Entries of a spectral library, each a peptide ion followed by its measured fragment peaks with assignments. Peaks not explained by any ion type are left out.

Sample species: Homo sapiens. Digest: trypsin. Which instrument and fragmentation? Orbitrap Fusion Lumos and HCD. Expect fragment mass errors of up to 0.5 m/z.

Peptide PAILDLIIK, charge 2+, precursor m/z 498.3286
129.0 24 y1-H2O
141.1 64 a2
147.1 35 y1
169.0 100 b2
260.1 45 y2
282.1 28 b3
373.3 18 y3
510.3 17 b5
601.4 23 y5
623.4 33 b6
714.5 51 y6
715.5 20 y6 M+1
827.6 68 y7
828.6 44 y7 M+1
898.5 65 y8
899.5 31 y8 M+1
How sure: 99%

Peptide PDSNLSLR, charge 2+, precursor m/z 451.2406
157.0 39 y1-H2O
175.1 38 y1
185.0 58 a2
213.1 32 b2
288.1 45 y2
300.1 14 b3
375.2 20 y3
442.1 54 precursor-H2O(2+)
488.3 25 y4
602.3 26 y5
689.4 61 y6
690.3 22 y6 M+1
786.4 13 y7-H2O
804.4 100 y7
805.4 38 y7 M+1
How sure: 99%

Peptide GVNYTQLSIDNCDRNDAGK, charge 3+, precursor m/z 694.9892
157.1 14 b2
204.1 17 y2
271.1 31 b3
275.1 26 y3
496.9 13 y9(2+)
654.4 45 y12(2+)
660.3 14 y6
689.2 18 precursor-H2O(3+)
711.0 49 y13(2+)
774.8 22 y14(2+)
775.4 18 y7
816.6 13 y15-H2O(2+)
825.5 100 y15(2+)
907.1 42 y16(2+)
964.1 48 y17(2+)
992.4 24 y9
1089.4 13 y10-H2O
1107.5 29 y10
1108.4 9 y10 M+1
1220.6 16 y11
1307.6 36 y12
1420.6 18 y13
How sure: 99%